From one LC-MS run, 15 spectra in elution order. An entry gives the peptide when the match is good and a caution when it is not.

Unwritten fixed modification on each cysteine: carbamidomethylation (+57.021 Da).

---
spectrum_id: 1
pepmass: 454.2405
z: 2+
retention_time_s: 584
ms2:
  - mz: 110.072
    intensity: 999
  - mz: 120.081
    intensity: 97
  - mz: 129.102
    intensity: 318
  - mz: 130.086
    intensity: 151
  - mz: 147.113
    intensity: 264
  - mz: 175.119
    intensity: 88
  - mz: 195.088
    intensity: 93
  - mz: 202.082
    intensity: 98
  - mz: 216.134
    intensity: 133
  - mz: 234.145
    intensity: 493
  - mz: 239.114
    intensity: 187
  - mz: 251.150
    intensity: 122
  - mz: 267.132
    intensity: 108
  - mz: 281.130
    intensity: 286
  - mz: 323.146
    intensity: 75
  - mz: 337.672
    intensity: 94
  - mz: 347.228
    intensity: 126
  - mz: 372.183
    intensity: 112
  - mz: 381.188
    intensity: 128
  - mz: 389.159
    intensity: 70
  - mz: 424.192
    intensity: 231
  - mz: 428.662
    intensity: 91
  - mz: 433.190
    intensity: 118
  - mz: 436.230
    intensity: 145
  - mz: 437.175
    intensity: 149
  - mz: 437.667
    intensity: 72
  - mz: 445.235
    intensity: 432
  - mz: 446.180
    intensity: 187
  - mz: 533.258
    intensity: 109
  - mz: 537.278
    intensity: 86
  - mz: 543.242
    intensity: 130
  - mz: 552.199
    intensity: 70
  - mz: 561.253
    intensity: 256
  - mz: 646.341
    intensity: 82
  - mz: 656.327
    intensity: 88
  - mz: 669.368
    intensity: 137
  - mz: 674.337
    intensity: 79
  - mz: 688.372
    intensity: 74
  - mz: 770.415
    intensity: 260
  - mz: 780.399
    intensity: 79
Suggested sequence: HTNAHLSK (confident, 99%)
Formula: C38H62N14O12; Share of listed intensity explained: 79%; Cleavages seen: 6 of 7
Ions assigned: imm(H) (110.072); y1-H2O (129.102); y1-NH3 (130.086); y1 (147.113); y2-H2O (216.134); y2 (234.145); b2 (239.114); int. HL (251.150); b5^2 (281.130); int. NAH (323.146); b6^2 (337.672); y3 (347.228); b7-H2O^2 (372.183); b7^2 (381.188); b4 (424.192); int. NAHL (436.230); precursor-H2O^2 (445.235); a5 (533.258); b5-H2O (543.242); b5 (561.253); a6 (646.341); b6-H2O (656.327); y6 (669.368); b6 (674.337); y7 (770.415)

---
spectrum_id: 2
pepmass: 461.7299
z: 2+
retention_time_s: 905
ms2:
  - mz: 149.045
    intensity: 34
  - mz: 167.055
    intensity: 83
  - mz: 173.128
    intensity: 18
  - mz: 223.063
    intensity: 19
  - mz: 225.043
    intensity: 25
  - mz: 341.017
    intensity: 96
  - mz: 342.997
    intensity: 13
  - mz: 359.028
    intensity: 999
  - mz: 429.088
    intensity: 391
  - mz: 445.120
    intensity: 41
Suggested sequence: FTYHAGAR (doubtful, 25%)
Ions assigned: no ion series assigned

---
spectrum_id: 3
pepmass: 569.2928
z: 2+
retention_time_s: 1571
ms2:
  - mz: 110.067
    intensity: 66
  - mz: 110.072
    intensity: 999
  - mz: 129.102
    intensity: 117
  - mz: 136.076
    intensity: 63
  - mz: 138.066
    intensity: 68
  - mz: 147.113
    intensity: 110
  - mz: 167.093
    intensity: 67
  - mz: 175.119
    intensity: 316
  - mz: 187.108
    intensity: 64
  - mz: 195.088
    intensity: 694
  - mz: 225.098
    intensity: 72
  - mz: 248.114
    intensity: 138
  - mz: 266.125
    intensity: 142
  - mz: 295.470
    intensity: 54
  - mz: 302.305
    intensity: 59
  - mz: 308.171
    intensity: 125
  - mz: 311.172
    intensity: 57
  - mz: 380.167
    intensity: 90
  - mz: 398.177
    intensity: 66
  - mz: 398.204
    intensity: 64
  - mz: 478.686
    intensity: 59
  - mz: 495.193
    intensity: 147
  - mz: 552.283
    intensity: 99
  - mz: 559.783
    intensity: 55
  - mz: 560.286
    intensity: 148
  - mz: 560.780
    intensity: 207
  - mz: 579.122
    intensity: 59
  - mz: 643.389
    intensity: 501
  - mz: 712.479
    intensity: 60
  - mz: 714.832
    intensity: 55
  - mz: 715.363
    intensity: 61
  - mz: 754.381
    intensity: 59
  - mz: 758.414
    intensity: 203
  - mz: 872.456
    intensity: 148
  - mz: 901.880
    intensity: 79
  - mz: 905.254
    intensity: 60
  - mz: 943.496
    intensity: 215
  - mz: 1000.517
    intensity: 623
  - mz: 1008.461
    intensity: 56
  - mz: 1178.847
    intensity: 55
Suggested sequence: HGANN[+0.9840]GLNLAR (confident, 99%)
Formula: C46H76N18O16; Share of listed intensity explained: 73%; Cleavages seen: 6 of 10
Ions assigned: imm(H) (110.072); a2 (167.093); y1 (175.119); b2 (195.088); b3-H2O (248.114); b3 (266.125); b4 (380.167); b5 (495.193); precursor-H2O^2 (560.286); precursor-NH3^2 (560.780); y6 (643.389); y7 (758.414); y8 (872.456); y9 (943.496); y10 (1000.517)

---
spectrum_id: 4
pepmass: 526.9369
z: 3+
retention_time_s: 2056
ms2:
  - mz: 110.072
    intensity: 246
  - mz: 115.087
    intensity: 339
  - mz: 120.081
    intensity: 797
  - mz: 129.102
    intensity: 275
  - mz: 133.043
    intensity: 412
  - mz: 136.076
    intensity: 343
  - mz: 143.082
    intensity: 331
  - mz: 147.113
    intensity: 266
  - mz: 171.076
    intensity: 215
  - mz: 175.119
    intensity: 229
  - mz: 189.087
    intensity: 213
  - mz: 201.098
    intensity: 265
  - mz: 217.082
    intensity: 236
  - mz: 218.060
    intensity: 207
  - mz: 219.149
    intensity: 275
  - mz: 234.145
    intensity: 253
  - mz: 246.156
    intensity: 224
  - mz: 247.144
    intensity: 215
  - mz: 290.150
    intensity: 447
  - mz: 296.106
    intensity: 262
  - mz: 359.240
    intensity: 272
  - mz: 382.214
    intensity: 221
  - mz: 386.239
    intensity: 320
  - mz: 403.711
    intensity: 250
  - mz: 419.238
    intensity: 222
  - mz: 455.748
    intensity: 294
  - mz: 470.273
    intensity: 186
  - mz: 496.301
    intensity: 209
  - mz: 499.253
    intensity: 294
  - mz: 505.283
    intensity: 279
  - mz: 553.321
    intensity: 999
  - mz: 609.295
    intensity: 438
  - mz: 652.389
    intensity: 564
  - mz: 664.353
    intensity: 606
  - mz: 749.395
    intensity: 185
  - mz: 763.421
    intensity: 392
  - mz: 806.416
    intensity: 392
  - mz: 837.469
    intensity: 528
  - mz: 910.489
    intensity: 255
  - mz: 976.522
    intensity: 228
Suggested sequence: TDGSQLGLGPEHPAAK picked at isotope +1 (fairly confident, 90%)
Formula: C67H108N20O24; Share of listed intensity explained: 20%; Cleavages seen: 6 of 15
Ions assigned: imm(H) (110.072); y1-H2O (129.102); y1 (147.113); a2 (189.087); b2 (217.082); y4 (386.239); y8^2 (403.711); y7 (749.395); y8 (806.416); y10 (976.522)

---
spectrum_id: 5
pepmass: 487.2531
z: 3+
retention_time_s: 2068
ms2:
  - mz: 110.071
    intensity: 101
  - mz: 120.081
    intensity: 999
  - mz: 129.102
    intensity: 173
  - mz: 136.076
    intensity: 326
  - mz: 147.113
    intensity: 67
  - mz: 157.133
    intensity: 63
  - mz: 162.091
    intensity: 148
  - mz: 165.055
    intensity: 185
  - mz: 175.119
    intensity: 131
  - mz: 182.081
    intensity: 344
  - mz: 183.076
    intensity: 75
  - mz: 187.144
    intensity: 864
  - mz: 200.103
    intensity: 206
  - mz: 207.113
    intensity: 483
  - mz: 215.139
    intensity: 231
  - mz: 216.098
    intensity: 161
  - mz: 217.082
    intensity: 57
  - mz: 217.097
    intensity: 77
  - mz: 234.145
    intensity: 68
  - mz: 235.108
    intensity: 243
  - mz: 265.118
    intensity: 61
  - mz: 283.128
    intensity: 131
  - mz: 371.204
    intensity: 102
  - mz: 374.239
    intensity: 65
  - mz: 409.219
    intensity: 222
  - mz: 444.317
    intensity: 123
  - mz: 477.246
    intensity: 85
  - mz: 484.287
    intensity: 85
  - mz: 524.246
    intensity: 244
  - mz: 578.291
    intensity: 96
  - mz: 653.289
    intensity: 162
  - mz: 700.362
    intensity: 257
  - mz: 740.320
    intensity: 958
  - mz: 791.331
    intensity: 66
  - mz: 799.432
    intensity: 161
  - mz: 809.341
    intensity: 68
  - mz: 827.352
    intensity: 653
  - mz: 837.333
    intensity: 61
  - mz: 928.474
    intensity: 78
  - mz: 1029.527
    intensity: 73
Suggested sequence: TLTNTEVSELHSK picked at isotope +1 (confident, 99%)
Formula: C61H103N17O24; Share of listed intensity explained: 26%; Cleavages seen: 9 of 12
Ions assigned: imm(H) (110.071); y1-H2O (129.102); y1 (147.113); a2 (187.144); b2 (215.139); y2 (234.145); y3 (371.204); y4 (484.287); y6 (700.362); y7 (799.432); y8 (928.474); y9 (1029.527)

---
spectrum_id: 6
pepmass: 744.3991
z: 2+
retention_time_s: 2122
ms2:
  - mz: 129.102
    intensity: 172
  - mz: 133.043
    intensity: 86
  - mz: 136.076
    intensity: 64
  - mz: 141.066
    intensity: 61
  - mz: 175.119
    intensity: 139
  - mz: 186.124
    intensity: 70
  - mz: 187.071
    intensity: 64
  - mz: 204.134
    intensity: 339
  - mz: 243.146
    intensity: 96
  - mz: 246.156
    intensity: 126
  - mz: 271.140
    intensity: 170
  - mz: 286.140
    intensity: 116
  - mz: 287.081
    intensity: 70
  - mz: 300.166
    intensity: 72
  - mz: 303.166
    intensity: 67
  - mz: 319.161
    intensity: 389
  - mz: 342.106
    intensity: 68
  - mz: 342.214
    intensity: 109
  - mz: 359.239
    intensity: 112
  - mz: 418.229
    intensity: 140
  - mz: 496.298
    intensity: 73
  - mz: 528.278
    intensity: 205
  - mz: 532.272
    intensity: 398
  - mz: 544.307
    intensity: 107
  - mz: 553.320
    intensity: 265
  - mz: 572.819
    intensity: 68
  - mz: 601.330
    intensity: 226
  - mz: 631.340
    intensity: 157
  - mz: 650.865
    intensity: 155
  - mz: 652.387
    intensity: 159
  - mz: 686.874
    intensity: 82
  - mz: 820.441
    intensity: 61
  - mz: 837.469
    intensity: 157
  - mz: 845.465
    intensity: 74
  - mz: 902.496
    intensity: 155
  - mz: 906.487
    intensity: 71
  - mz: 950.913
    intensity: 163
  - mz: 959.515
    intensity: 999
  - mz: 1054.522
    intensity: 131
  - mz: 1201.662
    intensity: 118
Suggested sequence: ADVK[+114.0429]GGTLVNVDGK picked at isotope +1 (confident, 99%)
Formula: C62H107N19O23; Share of listed intensity explained: 62%; Cleavages seen: 10 of 13
Ions assigned: y1-H2O (129.102); y2-H2O (186.124); b2 (187.071); y2 (204.134); b3 (286.140); int. K[+114.0429]G (300.166); y3 (319.161); int. VK[+114.0429] (342.214); y4 (418.229); b4 (528.278); y5 (532.272); y11^2 (601.330); y6 (631.340); y12^2 (650.865); y8 (845.465); y9 (902.496); y10 (959.515); y11 (1201.662)

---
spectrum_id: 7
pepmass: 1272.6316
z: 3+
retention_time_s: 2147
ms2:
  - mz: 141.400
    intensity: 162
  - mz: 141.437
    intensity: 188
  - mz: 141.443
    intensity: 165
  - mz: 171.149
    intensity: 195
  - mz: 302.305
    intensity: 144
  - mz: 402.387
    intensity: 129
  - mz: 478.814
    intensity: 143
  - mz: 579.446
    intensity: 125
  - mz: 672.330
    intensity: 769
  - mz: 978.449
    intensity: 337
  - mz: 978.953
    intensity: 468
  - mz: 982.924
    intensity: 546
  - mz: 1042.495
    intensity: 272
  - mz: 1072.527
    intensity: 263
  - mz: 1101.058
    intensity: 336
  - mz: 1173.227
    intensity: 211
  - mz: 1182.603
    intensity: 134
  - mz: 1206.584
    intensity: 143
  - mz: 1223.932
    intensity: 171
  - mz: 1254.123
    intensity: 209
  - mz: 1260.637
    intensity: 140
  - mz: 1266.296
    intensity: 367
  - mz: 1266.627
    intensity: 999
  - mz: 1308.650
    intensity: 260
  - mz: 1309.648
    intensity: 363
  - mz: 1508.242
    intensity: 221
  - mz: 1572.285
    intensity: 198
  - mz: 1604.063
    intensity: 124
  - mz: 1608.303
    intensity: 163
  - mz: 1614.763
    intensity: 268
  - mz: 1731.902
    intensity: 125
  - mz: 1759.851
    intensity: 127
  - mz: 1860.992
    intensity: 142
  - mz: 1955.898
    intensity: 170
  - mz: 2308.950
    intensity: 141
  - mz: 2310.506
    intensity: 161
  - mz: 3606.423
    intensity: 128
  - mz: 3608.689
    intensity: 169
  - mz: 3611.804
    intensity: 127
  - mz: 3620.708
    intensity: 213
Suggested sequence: VVVTSDAEHK[+114.0429]QPNVIKPEDHSESSLSSKPQGNEK picked at isotope +1 (tentative, 50%); or VVVTSDAEHK[+114.0429]Q[+0.9840]PNVIKPEDHSESSLSSKPQGNEK (doubtful, 5%)
Ions assigned for the leading candidate: a2 (171.149); y6 (672.330); y18^2 (978.449); y18^2+i (978.953); y19^2 (1042.495); b19^2 (1101.058); y31^3 (1173.227); y23^2 (1254.123); precursor-H2O^3 (1266.296); precursor-NH3^3 (1266.627); b11 (1308.650); y24-NH3^2 (1309.648); b27^2 (1508.242); b28^2 (1572.285); y15 (1614.763); b15 (1731.902); y18 (1955.898)

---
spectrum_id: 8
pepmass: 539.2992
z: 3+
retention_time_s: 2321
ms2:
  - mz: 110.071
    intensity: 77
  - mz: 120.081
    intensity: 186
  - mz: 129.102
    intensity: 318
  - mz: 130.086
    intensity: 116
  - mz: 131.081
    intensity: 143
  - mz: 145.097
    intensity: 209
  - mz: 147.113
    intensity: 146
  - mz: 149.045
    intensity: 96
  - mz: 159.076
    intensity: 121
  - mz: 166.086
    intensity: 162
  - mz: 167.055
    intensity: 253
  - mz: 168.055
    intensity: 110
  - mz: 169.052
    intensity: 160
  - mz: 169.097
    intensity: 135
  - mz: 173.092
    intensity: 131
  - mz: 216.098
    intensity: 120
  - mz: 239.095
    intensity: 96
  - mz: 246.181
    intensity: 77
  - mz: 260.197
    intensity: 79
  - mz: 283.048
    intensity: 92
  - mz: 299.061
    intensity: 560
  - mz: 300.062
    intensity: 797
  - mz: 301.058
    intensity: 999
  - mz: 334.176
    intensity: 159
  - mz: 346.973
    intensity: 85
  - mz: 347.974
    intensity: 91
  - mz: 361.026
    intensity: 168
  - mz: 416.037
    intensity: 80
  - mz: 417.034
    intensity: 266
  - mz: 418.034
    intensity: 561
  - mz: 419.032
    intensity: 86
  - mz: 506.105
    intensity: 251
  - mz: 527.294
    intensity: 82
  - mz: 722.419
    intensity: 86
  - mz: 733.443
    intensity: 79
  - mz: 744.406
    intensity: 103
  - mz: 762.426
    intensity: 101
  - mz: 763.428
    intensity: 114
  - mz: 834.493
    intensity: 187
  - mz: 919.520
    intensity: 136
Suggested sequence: M[+15.9949]K[+114.0429]GVHVTSISTVVK (leaning, 75%); or MK[+114.0429]GVH[+15.9949]VTSISTVVK (doubtful, 5%)
Ions assigned for the leading candidate: imm(H) (110.071); y1-H2O (129.102); y1-NH3 (130.086); y1 (147.113); y2 (246.181); y10-NH3^2 (527.294); y7 (733.443); y8 (834.493)

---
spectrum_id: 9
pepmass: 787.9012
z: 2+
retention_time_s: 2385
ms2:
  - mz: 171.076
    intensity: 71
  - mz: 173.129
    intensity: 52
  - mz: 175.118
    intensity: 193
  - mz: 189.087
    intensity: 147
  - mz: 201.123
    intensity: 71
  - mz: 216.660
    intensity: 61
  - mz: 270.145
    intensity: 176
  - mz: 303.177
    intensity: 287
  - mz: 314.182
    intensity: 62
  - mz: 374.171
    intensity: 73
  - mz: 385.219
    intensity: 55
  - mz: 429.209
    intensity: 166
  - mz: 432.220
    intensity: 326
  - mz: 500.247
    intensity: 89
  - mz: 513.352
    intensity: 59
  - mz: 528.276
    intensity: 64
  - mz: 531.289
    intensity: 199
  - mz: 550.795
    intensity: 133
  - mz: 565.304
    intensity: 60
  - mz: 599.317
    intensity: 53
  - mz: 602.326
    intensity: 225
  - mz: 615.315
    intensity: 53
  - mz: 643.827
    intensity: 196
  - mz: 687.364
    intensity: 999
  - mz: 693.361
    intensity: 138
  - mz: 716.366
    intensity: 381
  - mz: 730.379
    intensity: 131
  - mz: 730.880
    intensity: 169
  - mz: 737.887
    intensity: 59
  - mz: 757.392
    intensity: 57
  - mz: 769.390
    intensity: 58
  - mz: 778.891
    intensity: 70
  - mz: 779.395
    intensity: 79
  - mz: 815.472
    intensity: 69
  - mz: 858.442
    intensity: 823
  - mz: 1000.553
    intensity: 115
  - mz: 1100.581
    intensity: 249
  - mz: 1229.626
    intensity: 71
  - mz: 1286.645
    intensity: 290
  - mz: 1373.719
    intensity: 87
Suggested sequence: TSVGEK[+114.0429]AANAVEQR picked at isotope +1 (confident, 99%)
Formula: C63H108N22O25; Share of listed intensity explained: 51%; Cleavages seen: 9 of 13
Ions assigned: b2-H2O (171.076); y1 (175.118); b2 (189.087); b3-H2O (270.145); y2 (303.177); int. K[+114.0429]A (314.182); int. K[+114.0429]AA (385.219); int. GEK[+114.0429] (429.209); y3 (432.220); int. GEK[+114.0429]A (500.247); int. VGEK[+114.0429] (528.276); y4 (531.289); y9^2 (550.795); y5 (602.326); y10^2 (615.315); y11^2 (643.827); y12^2 (693.361); b7-H2O (769.390); precursor-NH3^2 (778.891); precursor-NH3^2+i (779.395); y9 (1100.581); y10 (1229.626); y11 (1286.645)

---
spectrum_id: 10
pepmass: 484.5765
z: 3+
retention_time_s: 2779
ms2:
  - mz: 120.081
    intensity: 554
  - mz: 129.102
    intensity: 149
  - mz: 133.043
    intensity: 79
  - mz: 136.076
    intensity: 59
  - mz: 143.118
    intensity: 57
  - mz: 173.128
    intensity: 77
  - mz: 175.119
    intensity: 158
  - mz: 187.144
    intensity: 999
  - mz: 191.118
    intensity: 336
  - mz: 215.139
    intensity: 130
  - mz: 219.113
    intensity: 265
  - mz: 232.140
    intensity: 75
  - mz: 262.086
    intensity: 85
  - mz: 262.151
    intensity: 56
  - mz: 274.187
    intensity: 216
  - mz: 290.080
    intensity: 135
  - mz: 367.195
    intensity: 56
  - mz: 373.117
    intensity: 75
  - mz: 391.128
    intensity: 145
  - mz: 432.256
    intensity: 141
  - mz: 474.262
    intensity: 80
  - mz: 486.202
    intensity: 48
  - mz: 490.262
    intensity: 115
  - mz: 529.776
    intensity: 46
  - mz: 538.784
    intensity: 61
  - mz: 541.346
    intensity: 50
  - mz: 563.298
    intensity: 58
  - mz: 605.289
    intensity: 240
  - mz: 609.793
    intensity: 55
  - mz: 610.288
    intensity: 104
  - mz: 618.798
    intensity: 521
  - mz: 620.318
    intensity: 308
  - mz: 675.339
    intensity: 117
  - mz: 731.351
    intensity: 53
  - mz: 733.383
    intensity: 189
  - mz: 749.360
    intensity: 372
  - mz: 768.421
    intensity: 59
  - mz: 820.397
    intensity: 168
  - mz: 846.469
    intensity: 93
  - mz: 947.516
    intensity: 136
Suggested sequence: TLCETLKDSEVR picked at isotope +1 (fairly confident, 90%)
Formula: C59H103N17O23S; Share of listed intensity explained: 58%; Cleavages seen: 10 of 11
Ions assigned: imm(C(cam)) (133.043); y1 (175.119); a2 (187.144); b2 (215.139); int. CE-CO (262.086); y2 (274.187); int. CE (290.080); y6^2 (367.195); int. CET-H2O (373.117); int. CET (391.128); y8^2 (474.262); b4-H2O (486.202); y4 (490.262); y9-H2O^2 (529.776); y9^2 (538.784); y5 (605.289); y10-H2O^2 (609.793); y10-NH3^2 (610.288); y10^2 (618.798); y11^2 (675.339); y6 (733.383); y7 (846.469); y8 (947.516)

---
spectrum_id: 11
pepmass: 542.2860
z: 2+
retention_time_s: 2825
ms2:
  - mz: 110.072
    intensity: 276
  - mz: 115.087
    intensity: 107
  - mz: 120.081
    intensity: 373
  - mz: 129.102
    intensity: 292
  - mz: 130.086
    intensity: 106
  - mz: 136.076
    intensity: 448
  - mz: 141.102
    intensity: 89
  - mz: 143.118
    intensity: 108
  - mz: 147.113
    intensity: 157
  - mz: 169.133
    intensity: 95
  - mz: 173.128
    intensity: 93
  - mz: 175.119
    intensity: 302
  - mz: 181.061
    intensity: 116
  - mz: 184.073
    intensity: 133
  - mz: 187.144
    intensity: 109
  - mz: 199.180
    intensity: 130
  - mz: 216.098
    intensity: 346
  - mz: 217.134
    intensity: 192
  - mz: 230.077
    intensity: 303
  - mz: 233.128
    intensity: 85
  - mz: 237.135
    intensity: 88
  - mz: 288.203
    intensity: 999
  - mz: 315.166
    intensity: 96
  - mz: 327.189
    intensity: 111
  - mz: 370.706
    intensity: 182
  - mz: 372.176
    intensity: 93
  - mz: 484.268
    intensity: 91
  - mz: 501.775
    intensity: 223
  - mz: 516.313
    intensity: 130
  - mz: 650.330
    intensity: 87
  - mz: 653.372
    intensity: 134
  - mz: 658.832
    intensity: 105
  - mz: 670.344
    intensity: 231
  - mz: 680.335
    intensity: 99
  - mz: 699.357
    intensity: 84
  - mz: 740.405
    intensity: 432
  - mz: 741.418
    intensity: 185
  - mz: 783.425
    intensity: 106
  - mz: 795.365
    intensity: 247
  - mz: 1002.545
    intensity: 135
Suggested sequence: DGGISHLDLR picked at isotope +1 (confident, 99%)
Formula: C45H75N15O16; Share of listed intensity explained: 44%; Cleavages seen: 8 of 9
Ions assigned: imm(H) (110.072); y1 (175.119); b3 (230.077); y2 (288.203); int. GGIS (315.166); y5^2 (327.189); y6^2 (370.706); y9^2 (484.268); y4 (516.313); y5 (653.372); b7 (680.335); y6 (740.405); b8 (795.365)

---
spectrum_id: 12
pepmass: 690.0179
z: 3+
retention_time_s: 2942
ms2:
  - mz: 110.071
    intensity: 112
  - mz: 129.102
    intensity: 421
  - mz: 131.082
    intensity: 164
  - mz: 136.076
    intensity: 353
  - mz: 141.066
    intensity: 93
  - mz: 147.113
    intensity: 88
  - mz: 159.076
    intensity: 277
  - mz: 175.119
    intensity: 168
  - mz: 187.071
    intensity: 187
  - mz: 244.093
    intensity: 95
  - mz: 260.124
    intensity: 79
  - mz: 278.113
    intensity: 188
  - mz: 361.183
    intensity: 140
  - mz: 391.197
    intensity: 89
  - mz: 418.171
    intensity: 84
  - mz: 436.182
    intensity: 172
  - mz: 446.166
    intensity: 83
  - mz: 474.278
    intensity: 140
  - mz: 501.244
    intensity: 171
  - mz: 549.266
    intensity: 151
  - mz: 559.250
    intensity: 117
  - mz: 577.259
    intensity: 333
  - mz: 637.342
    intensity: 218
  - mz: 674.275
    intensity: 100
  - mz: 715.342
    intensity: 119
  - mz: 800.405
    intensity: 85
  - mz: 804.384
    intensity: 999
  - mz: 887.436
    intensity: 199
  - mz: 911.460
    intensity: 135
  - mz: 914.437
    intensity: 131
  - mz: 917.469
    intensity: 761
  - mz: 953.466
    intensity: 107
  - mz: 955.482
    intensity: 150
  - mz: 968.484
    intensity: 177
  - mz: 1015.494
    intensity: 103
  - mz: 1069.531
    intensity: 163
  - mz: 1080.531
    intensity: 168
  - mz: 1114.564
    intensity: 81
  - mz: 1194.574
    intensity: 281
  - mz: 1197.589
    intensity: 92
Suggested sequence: SATASADHIVVQSYYGK[+114.0429]R picked at isotope +1 (confident, 99%)
Formula: C89H139N27O30; Share of listed intensity explained: 28%; Cleavages seen: 9 of 17
Ions assigned: imm(H) (110.071); a2 (131.082); imm(Y) (136.076); b2-H2O (141.066); b2 (159.076); y1 (175.119); b3 (260.124); y3 (474.278); y4 (637.342); y5 (800.405); y6 (887.436); b10 (953.466); y7 (1015.494); y8 (1114.564)

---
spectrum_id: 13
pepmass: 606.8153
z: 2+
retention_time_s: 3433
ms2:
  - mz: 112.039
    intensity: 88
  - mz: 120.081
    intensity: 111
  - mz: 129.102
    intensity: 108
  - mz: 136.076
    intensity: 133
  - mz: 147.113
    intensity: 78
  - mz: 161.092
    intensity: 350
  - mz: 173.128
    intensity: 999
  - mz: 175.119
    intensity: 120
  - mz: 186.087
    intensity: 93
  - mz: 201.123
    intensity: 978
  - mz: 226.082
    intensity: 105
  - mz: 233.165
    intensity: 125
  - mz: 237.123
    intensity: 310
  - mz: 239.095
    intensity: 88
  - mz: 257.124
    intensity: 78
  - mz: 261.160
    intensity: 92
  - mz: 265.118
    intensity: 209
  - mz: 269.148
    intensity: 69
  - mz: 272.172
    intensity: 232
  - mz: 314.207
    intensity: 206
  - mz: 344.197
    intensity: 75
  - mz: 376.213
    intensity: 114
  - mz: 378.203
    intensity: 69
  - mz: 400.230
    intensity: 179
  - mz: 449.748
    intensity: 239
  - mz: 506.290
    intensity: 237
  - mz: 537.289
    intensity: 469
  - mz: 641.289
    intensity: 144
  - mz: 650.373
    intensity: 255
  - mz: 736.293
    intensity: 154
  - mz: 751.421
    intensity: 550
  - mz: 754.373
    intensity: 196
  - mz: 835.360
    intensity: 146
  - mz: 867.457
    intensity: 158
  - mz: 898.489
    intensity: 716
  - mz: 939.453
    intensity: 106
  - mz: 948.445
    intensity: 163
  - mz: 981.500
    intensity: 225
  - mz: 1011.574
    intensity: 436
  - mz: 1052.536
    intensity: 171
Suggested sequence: SSLSHELIGGAAA (fairly confident, 85%)
Formula: C51H85N15O19; Share of listed intensity explained: 13%; Cleavages seen: 5 of 12
Ions assigned: y2 (161.092); b6 (641.289); b7 (754.373); b8 (867.457); b10 (981.500); b11 (1052.536)

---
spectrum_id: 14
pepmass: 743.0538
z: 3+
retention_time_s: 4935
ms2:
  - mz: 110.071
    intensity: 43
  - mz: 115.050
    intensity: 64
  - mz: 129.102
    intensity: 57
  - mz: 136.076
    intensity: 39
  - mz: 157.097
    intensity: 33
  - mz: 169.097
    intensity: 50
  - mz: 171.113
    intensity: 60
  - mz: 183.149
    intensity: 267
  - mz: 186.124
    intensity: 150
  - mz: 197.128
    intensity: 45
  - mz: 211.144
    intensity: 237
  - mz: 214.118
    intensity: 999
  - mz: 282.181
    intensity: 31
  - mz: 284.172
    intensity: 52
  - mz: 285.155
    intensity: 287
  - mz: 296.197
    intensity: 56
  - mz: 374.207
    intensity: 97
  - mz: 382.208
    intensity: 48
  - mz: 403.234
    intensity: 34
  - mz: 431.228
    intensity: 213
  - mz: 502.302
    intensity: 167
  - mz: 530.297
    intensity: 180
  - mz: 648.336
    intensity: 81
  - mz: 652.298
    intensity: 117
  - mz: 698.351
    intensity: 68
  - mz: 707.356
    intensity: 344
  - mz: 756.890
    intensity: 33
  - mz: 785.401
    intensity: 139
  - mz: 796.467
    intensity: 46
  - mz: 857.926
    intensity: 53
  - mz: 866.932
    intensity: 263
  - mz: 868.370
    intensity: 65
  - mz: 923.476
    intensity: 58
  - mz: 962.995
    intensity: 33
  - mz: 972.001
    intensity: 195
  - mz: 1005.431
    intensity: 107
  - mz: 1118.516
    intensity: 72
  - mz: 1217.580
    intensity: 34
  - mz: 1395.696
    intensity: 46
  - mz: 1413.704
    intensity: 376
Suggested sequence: [+43.0058]-AVAPLYGVPVVLHTDHCAHK (fairly confident, 85%)
Formula: C100H155N29O27S; Share of listed intensity explained: 95%; Cleavages seen: 14 of 19
Ions assigned: imm(H) (110.071); b1 (115.050); y1-H2O (129.102); imm(Y) (136.076); int. GV (157.097); int. AP (169.097); int. VA (171.113); int. PL-CO (183.149); a2 (186.124); int. VP (197.128); int. PL (211.144); b2 (214.118); int. APL (282.181); y2 (284.172); b3 (285.155); int. VPV (296.197); int. PLY (374.207); b4 (382.208); int. PLYG (431.228); int. PLYGV (530.297); y17^3 (648.336); y5 (652.298); y12-H2O^2 (698.351); y12^2 (707.356); y13^2 (756.890); y14^2 (785.401); y15-H2O^2 (857.926); y15^2 (866.932); y7 (868.370); y16^2 (923.476); y17-H2O^2 (962.995); y17^2 (972.001); y8 (1005.431); y9 (1118.516); y10 (1217.580); y12-H2O (1395.696); y12 (1413.704)

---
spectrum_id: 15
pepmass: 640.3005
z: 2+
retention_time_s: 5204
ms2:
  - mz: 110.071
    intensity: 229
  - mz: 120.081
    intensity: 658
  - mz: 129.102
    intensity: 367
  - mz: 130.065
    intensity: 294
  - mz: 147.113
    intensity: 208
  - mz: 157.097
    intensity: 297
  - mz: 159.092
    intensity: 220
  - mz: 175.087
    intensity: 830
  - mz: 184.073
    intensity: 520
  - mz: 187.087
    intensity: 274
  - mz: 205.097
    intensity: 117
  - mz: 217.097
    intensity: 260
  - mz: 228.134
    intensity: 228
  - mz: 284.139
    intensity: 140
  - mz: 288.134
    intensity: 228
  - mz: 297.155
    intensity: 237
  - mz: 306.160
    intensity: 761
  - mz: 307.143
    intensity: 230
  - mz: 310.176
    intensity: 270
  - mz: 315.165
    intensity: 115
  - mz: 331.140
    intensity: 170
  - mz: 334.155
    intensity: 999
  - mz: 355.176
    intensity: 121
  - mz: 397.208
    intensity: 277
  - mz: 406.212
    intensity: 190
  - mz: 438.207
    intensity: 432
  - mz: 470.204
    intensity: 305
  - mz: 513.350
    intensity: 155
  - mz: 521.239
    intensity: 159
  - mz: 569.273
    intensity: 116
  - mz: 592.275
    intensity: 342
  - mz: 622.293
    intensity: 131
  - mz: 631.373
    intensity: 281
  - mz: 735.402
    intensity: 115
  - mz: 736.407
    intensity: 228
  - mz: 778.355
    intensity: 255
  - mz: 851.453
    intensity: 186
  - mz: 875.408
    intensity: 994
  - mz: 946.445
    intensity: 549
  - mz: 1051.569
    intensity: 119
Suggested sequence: FWAPWADVCK (confident, 99%)
Formula: C62H82N14O14S; Share of listed intensity explained: 56%; Cleavages seen: 8 of 9
Ions assigned: imm(F) (120.081); y1-H2O (129.102); y1 (147.113); imm(W) (159.092); int. PW (284.139); a2 (306.160); y2 (307.143); b2 (334.155); int. WAP (355.176); y3 (406.212); y7^2 (438.207); int. PWAD (470.204); y4 (521.239); int. PWADV (569.273); y5 (592.275); y6 (778.355); y7 (875.408); y8 (946.445)

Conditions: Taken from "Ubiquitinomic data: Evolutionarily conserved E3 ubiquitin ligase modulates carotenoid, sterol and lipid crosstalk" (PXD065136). Derived from Phaffia rhodozyma. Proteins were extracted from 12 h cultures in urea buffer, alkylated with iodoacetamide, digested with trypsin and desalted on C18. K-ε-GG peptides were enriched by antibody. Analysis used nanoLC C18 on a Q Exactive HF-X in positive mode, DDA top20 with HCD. The digestion used trypsin. Which instrument and fragmentation? Q Exactive HF-X and HCD.